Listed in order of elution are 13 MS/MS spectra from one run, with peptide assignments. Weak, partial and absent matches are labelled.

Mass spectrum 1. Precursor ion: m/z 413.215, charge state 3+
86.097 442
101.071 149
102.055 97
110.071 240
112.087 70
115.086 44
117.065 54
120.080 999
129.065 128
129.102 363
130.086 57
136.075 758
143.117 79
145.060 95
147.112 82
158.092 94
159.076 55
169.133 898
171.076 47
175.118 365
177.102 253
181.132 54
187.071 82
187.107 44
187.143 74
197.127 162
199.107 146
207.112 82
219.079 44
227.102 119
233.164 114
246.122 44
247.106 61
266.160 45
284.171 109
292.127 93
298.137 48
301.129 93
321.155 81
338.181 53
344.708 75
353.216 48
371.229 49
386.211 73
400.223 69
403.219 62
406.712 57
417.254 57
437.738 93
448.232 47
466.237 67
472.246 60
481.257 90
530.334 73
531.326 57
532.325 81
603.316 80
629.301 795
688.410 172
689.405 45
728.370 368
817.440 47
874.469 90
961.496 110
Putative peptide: AGFSGEGTLNRK at M+1
ID confidence: secure
PTMs: none
Formula: C52H85N17O18
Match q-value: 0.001
Protein: Lipid/polyisoprenoid-binding YceI-like domain-containing protein (NITMOv2_4544, A0A0K2GIZ7)
Interpreted peaks: imm L/I (86.097) | a2 (101.071) | imm E (102.055) | imm R-NH3 (112.087) | imm F (120.080) | b2 (129.065) | y1-H2O (129.102) | y1-NH3 (130.086) | y1 (147.112) | int(GFS) (292.127) | y6^2+ (344.708) | y3-NH3 (400.223) | y3 (417.254) | y8^2+ (437.738) | y9-H2O^2+ (472.246) | y9^2+ (481.257) | y4 (530.334) | y6 (688.410) | y7 (817.440) | y8 (874.469) | y9 (961.496)

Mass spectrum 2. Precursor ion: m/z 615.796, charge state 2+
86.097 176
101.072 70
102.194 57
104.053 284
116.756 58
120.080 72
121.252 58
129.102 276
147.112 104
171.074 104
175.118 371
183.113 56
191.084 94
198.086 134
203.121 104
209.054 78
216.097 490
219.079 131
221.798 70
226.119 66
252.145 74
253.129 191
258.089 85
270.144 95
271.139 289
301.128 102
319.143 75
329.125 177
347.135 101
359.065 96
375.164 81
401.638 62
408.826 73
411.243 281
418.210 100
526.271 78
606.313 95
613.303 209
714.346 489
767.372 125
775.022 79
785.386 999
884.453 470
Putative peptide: AGSMVATSDVHR
ID confidence: secure
PTMs: none
Formula: C49H83N17O18S
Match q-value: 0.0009
Protein: Putative 2,3-bisphosphoglycerate-independent phosphoglycerate mutase (apgM, A0A0K2GIS0)
Interpreted peaks: a2 (101.072) | imm M (104.053) | y1 (175.118) | int(SM-CO) (191.084) | b3-H2O (198.086) | b3 (216.097) | int(SM) (219.079) | a4 (319.143) | b4-H2O (329.125) | b4 (347.135) | y3 (411.243) | y4 (526.271) | y5 (613.303) | y6 (714.346) | y7-H2O (767.372) | y7 (785.386) | y8 (884.453)

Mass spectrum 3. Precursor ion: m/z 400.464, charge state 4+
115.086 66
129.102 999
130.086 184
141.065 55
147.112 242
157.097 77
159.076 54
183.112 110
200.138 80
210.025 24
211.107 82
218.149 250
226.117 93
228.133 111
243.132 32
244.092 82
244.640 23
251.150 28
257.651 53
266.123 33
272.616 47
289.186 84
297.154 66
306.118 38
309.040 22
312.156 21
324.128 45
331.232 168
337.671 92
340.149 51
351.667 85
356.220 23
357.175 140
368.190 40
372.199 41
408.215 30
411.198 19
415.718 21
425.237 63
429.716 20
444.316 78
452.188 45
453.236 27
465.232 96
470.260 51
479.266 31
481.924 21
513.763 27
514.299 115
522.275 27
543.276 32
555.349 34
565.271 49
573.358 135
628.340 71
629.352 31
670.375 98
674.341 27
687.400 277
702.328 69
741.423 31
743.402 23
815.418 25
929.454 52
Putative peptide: GVGEHQLHINPQAAK
ID confidence: secure
PTMs: none
Formula: C69H111N23O21
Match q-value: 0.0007
Interpreted peaks: a2 (129.102) | y1-NH3 (130.086) | y1 (147.112) | b2 (157.097) | y2-H2O (200.138) | y2 (218.149) | int(PQ) (226.117) | int(IN) (228.133) | int(LH) (251.150) | y5^2+ (257.651) | int(HQ) (266.123) | y3 (289.186) | int(PQA) (297.154) | int(GEH-H2O) (306.118) | int(GEH) (324.128) | int(PQAA) (368.190) | int(NPQA) (411.198) | b8^2+ (429.716) | int(GEHQ) (452.188) | y5 (514.299) | b10^2+ (543.276) | y6 (628.340) | y7 (741.423)

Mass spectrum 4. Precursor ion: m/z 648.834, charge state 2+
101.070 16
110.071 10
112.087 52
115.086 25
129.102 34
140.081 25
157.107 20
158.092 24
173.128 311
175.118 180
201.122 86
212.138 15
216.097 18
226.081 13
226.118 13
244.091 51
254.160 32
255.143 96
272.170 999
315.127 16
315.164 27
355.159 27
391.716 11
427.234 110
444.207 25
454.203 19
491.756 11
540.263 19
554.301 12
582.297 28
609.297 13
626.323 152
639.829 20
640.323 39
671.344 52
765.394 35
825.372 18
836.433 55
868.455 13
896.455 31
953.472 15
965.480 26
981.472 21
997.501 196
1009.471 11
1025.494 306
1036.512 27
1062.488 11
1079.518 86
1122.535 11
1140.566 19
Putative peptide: TVNEARPQEPR
ID confidence: secure
PTMs: none
Formula: C53H89N19O19
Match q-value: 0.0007
Interpreted peaks: imm Q (101.070) | imm R-NH3 (112.087) | y1-H2O (157.107) | y1-NH3 (158.092) | a2 (173.128) | y1 (175.118) | b2 (201.122) | int(NE-CO) (216.097) | int(NE-H2O) (226.081) | int(PQ) (226.118) | int(NE) (244.091) | y2-H2O (254.160) | y2-NH3 (255.143) | y2 (272.170) | int(NEA) (315.127) | b3 (315.164) | int(PQE) (355.159) | y6^2+ (391.716) | y7^2+ (427.234) | b4 (444.207) | y8^2+ (491.756) | y9-NH3^2+ (540.263) | y5-NH3 (609.297) | y5 (626.323) | precursor-H2O^2+ (639.829) | precursor-NH3^2+ (640.323) | b6 (671.344) | y6-NH3 (765.394) | y7-NH3 (836.433) | a8 (868.455) | b8 (896.455) | y8-NH3 (965.480) | a9 (997.501) | b9 (1025.494) | y9-NH3 (1079.518)

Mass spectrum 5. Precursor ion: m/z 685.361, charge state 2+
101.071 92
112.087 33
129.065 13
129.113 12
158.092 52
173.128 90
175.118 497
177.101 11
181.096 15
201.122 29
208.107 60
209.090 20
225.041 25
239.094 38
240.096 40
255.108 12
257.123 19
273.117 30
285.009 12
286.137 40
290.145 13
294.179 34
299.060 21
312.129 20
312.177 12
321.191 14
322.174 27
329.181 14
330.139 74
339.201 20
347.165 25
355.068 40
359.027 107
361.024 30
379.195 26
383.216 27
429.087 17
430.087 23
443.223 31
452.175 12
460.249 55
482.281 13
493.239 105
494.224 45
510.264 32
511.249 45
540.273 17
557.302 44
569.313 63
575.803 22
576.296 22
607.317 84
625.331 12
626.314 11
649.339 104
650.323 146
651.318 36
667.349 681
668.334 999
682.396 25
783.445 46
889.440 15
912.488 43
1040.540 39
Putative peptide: SLQQETISVAHR at M+1
ID confidence: secure
PTMs: none
Formula: C57H97N19O20
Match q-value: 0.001
Protein: Uncharacterized protein (NITMOv2_4043, A0A0K2GIK1)
Interpreted peaks: imm Q (101.071) | imm R-NH3 (112.087) | imm R (129.113) | y1-NH3 (158.092) | a2 (173.128) | y1 (175.118) | b2 (201.122) | y2 (312.177) | b3 (329.181) | y3 (383.216) | y4 (482.281) | y5 (569.313) | y10-H2O^2+ (575.803) | y10-NH3^2+ (576.296) | y6 (682.396) | y7 (783.445) | y8 (912.488) | y9 (1040.540)

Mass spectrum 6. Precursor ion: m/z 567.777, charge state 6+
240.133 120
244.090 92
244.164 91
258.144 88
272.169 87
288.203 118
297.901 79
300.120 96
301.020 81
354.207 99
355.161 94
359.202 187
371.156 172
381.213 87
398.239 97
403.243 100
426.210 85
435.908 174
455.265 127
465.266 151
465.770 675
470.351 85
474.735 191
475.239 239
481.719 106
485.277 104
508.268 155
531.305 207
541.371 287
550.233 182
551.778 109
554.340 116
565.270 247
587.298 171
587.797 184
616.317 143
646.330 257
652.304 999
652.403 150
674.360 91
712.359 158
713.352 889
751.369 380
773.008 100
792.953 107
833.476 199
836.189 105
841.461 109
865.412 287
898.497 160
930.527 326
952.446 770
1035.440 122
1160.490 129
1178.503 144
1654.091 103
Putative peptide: ESPEGAAHQEAAPAAGGVKPSDAVASSSKPAADSPR at M+1
ID confidence: probable
PTMs: none
Formula: C141H226N44O54
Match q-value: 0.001
Protein: Cytoskeleton protein RodZ-like C-terminal domain-containing protein (NITMOv2_3687, A0A0K2GGV8)
Interpreted peaks: y2 (272.169) | y3 (359.202) | y10^2+ (508.268) | y11^2+ (551.778) | y12^2+ (587.298) | y12^2+ 13C (587.797) | y6 (616.317) | y7 (713.352) | y8 (841.461) | b12-H2O (1160.490) | b12 (1178.503)

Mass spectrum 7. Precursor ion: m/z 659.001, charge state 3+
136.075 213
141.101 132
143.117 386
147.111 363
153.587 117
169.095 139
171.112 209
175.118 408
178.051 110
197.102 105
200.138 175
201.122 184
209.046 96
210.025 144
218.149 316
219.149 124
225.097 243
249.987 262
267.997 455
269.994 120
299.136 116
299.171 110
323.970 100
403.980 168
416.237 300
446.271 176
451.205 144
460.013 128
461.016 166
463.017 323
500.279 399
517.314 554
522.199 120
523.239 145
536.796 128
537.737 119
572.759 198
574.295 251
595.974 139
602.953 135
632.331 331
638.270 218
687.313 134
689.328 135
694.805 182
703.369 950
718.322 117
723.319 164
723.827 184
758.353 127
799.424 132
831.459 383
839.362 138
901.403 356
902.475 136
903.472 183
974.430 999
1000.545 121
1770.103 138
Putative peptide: NRDLMGATDPAKADAGTIR at M+2
ID confidence: secure
PTMs: none
Formula: C80H137N27O29S
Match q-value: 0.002
Protein: Nucleoside diphosphate kinase (ndk, A0A0K2GCA5)
Interpreted peaks: y1 (175.118) | y8^2+ (416.237) | y4 (446.271) | y10^2+ (500.279) | y5 (517.314) | y6 (632.331) | b6 (687.313) | y7 (703.369) | b7 (758.353) | y8 (831.459) | b9 (974.430)

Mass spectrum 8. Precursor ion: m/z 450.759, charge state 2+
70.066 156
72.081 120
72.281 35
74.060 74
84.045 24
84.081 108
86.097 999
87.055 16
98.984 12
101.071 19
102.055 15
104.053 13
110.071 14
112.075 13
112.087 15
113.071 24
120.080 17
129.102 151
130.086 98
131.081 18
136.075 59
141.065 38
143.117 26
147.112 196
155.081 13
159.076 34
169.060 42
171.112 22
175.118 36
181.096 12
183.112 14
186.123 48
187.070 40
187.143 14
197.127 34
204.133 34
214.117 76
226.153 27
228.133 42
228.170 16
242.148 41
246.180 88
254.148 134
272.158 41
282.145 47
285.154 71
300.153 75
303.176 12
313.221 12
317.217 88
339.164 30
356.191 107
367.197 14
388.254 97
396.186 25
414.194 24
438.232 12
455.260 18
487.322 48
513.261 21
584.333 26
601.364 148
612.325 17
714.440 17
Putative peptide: [Formyl]-GTLNVAAVK
ID confidence: probable
PTMs: formylation on the N-terminus
Formula: C39H69N11O13
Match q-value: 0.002
Protein: Chaperonin GroEL (groEL, A0A0K2G9S5)
Interpreted peaks: imm V (72.081) | imm T (74.060) | imm K-NH3 (84.081) | imm L/I (86.097) | imm N (87.055) | y1-H2O (129.102) | y1-NH3 (130.086) | int(VA-CO) (143.117) | y1 (147.112) | a2 (159.076) | b2-H2O (169.060) | int(VA) (171.112) | int(NV-CO) (186.123) | b2 (187.070) | int(NV) (214.117) | int(LN) (228.133) | y2-H2O (228.170) | int(VAA) (242.148) | y2 (246.180) | a3 (272.158) | b3-H2O (282.145) | int(NVA) (285.154) | b3 (300.153) | y3 (317.217) | int(NVAA) (356.191) | y4 (388.254) | b4-H2O (396.186) | b4 (414.194) | y5 (487.322) | b5 (513.261) | y6-NH3 (584.333) | y6 (601.364) | y7 (714.440)

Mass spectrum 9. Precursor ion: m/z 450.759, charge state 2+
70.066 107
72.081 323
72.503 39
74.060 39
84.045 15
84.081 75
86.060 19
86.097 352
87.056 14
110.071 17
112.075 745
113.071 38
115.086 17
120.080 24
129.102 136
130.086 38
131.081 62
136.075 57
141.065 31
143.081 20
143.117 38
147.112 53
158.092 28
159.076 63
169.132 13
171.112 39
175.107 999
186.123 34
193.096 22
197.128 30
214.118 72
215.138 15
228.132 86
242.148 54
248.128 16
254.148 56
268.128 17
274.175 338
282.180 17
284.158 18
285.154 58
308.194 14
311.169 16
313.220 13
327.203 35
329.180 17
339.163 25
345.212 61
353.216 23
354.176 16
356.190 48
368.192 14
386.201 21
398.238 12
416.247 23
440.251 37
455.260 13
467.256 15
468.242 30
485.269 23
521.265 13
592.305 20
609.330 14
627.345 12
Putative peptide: KAGTPTAGVV
ID confidence: outside chance
Interpreted peaks: imm P (70.066) | imm V (72.081) | imm T (74.060) | imm K-NH3 (84.081) | b5^2+ (228.132) | y3 (274.175) | y4-H2O (327.203) | int(TAGV) (329.180) | y4 (345.212) | b5 (455.260) | b7-H2O (609.330) | b7 (627.345)

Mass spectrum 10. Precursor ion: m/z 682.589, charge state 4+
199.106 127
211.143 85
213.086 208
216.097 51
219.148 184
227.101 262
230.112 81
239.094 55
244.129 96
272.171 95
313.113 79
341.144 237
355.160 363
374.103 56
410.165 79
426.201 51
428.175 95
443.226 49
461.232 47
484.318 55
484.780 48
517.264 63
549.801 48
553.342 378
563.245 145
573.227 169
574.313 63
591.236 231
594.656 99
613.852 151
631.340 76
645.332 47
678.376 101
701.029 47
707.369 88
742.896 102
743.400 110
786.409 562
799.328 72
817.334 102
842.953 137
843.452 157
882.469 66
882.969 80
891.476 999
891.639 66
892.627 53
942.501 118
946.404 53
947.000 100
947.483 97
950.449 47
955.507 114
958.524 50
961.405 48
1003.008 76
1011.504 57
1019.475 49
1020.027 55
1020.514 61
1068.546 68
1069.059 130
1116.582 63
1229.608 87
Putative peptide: PDQSYPEQPLSEEKRPYEPPALR at M+1
ID confidence: secure
PTMs: none
Formula: C121H184N32O40
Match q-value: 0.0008
Protein: Lasso RiPP family leader peptide-containing protein (NITMOv2_2454, A0A0K2GE38)
Interpreted peaks: int(PE-CO) (199.106) | int(PL) (211.143) | b2 (213.086) | int(QS) (216.097) | int(PE) (227.101) | b3 (341.144) | int(PEQ) (355.160) | b4-H2O (410.165) | b4 (428.175) | y9^2+ (549.801) | y5 (553.342) | a5 (563.245) | b5-H2O (573.227) | b5 (591.236) | y15^3+ (594.656) | y10^2+ (613.852) | y11^2+ (678.376) | y12^2+ (742.896) | y12^2+ 13C (743.400) | y13^2+ (786.409) | b7-H2O (799.328) | b7 (817.334) | y14^2+ (842.953) | y14^2+ 13C (843.452) | y15-H2O^2+ (882.469) | y15-NH3^2+ (882.969) | y15^2+ (891.476) | y8 (942.501) | y16-NH3^2+ (947.000) | y16^2+ (955.507) | y17-NH3^2+ (1011.504) | y17^2+ (1020.027) | y18^2+ (1068.546)

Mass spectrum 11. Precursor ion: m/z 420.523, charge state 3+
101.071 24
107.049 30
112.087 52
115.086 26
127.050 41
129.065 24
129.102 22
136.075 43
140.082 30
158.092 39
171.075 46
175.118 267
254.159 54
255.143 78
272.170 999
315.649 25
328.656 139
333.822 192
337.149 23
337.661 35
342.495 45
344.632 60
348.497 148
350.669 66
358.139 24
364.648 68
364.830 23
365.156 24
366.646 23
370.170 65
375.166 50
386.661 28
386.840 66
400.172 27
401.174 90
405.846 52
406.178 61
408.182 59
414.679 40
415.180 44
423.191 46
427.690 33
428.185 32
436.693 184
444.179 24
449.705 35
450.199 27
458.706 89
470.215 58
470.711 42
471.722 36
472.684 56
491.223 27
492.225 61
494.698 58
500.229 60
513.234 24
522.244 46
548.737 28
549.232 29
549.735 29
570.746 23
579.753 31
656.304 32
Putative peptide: TDTLQYLDPR with a calcium ion in place of two protons (+37.947 Da) (unlocalised)
ID confidence: probable
Interpreted peaks: imm Q (101.071) | imm R-NH3 (112.087) | imm Y (136.075) | y1-NH3 (158.092) | y1 (175.118) | y2-H2O (254.159) | y2-NH3 (255.143) | y2 (272.170) | y8^3+ (348.497) | y9^3+ (386.840) | y6-H2O^2+ (406.178) | y6^2+ (415.180) | y7^2+ (471.722) | y8-H2O^2+ (513.234) | y8^2+ (522.244) | y9-H2O^2+ (570.746) | y9^2+ (579.753)

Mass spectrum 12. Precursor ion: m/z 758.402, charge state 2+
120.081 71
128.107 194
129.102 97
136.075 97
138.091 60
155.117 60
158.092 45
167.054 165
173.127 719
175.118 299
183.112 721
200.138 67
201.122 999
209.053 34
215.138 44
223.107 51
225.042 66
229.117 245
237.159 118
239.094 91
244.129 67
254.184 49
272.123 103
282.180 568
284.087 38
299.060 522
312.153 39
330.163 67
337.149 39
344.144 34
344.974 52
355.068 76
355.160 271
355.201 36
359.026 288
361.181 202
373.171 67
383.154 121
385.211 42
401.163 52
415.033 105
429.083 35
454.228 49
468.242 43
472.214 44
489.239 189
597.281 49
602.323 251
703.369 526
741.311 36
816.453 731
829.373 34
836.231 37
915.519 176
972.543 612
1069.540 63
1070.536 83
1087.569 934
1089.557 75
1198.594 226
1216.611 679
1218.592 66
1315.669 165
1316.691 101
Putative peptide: VTVEN[Deamidated]GVLTLQGER
ID confidence: secure
PTMs: deamidation on N5
Formula: C64H110N18O24
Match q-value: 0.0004
Protein: Heat shock protein, Hsp20 family (NITMOv2_2089, A0A0K2GC20)
Interpreted peaks: y1-NH3 (158.092) | a2 (173.127) | y1 (175.118) | b2-H2O (183.112) | b2 (201.122) | int(LT) (215.138) | int(VE) (229.117) | int(N[Deamidated]GV) (272.123) | b3-H2O (282.180) | int(TVE-H2O) (312.153) | int(TVE) (330.163) | int(VEN[Deamidated]) (344.144) | y3 (361.181) | int(VEN[Deamidated]G) (401.163) | y4-NH3 (472.214) | y4 (489.239) | y5 (602.323) | y6 (703.369) | y7 (816.453) | y8 (915.519) | y9 (972.543) | y10-NH3 (1070.536) | y10 (1087.569) | y11-H2O (1198.594) | y11 (1216.611) | y12 (1315.669)

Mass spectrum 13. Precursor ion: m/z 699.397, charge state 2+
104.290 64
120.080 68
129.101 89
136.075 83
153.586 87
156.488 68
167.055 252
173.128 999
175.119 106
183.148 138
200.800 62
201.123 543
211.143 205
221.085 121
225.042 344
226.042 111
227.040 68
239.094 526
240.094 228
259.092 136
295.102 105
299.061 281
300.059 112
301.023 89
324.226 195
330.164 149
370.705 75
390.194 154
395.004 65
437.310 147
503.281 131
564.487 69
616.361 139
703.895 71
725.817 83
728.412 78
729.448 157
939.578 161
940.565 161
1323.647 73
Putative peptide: SLEEPLILINEK
ID confidence: secure
PTMs: none
Formula: C63H108N14O21
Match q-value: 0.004
Protein: Chaperonin GroEL (groEL, A0A0K2G9S5)
Interpreted peaks: y1-H2O (129.101) | a2 (173.128) | b2 (201.123) | int(PLI) (324.226) | b3 (330.164) | y3 (390.194) | int(PLIL) (437.310) | y4 (503.281) | y5 (616.361) | y6 (729.448) | y8 (939.578)

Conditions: Species of origin: Nitrospira moscoviensis. Recorded for this sample: run type: fraction series; strain: M-1; genome: NZ_CP011801.1; material: cells; medium: NOB mineral salts medium with nitrite; setting: membrane bioreactor, steady state; extract: soluble protein fraction, high pH reversed-phase fractionated; fraction: high pH fraction 3. The peptides come from proteins digested with trypsin. Instrument | Q Exactive.